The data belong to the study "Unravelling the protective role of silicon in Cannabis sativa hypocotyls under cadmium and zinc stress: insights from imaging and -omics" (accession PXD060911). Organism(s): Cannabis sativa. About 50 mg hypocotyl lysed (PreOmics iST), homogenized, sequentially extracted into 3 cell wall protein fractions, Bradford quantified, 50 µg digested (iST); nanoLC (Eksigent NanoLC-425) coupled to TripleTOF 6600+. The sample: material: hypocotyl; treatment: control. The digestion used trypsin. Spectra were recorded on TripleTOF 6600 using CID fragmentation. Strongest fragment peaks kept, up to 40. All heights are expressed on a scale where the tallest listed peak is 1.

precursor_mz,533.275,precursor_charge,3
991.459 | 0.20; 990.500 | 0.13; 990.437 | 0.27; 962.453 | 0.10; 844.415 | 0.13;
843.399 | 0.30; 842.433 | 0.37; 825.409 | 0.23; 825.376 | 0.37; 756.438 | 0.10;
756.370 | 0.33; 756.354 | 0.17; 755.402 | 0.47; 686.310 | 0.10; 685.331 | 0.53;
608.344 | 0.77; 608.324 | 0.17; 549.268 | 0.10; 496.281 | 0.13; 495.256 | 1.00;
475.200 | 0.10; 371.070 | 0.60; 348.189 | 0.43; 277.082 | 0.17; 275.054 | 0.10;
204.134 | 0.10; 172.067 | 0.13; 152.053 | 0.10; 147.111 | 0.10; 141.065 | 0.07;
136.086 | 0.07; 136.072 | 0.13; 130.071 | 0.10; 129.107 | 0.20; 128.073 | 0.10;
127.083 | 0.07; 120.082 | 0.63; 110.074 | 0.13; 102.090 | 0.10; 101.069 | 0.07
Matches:
- NRLEGDASFLFGSGK | 0.99
Modifications: none
Elemental formula: C70H108N20O23
Calculated mass: 1596.7896 Da
Intensity explained: 64%
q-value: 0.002
Precursor neutral mass: 1596.803 Da
Stretches of unproven order: N1-D6, G12-S13
Fragment annotation: 147.111 (y1) | 204.134 (y2) | 348.189 (y4) | 495.256 (y5) | 608.344 (y6) | 755.402 (y7) | 842.433 (y8) | 685.331 (b6) | 756.370 (b7) | 843.399 (b8) | 990.437 (b9) | 825.409 (y8-NH3) | 825.376 (b8-H2O) | 120.082 (imm(F)) | 844.415 (b8 13C)